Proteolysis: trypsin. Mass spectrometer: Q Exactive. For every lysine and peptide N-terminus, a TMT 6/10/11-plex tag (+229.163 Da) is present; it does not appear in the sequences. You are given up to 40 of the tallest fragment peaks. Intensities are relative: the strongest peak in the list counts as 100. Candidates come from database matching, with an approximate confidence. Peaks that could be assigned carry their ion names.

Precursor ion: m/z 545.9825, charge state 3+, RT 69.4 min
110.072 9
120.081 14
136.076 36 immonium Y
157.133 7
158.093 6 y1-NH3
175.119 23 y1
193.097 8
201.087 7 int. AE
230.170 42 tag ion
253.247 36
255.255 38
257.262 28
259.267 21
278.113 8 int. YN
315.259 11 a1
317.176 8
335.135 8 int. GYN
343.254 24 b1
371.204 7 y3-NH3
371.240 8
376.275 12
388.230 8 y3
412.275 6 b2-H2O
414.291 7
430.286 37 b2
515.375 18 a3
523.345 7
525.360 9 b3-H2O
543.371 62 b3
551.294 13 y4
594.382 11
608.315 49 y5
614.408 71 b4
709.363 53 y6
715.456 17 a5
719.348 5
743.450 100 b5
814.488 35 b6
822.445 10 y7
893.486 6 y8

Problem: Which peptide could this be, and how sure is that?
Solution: ISLAEALTGYNVR (almost certain)

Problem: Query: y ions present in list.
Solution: y1, y3, y4, y5, y6, y7 and y8.

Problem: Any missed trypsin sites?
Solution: None were missed.